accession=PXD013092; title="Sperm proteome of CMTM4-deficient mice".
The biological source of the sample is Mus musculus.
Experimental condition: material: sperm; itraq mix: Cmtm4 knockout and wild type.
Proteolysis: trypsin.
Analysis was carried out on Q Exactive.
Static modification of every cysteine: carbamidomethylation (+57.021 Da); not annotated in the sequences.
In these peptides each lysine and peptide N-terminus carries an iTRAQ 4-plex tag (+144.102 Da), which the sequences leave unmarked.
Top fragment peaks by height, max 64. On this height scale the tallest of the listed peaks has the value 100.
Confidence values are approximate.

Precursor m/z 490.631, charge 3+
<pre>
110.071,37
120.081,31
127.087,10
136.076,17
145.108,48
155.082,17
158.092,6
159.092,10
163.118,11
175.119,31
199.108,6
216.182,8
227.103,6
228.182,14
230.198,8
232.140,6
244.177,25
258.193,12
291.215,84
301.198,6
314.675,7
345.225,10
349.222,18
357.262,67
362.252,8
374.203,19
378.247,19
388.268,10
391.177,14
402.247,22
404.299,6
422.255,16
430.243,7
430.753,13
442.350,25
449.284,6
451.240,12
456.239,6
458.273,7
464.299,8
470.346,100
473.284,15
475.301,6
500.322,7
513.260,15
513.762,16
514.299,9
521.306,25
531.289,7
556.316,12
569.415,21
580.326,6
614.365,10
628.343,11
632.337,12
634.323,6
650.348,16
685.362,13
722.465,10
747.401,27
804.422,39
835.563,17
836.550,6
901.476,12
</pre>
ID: VLLVPGPEKET
How sure: firm
Mods: only the fixed ones
Formula: C62[13C]6H116N14[15N]2O19
Matched intensity: 43%
Backbone bonds with an ion: 8 of 10
Taxon: Mus musculus
Neutral mass: 1468.871 Da
Order taken from the database: K9-T11
What each peak is:
- y3 +KET, 521.306
- y4 +E, 650.348
- y5 +P, 747.401
- y5++, 374.203
- y6 +G, 804.422
- y7 +P, 901.476
- y7++, 451.240
- b1 +V, 244.177
- b2 +L, 357.262
- b3 +L, 470.346
- b4 +V, 569.415
- y4-H2O, 632.337
- a1, 216.182
- a3, 442.350
- int. EKE, 531.289
- int. PEKE, 628.343
- cleaved tag, 145.108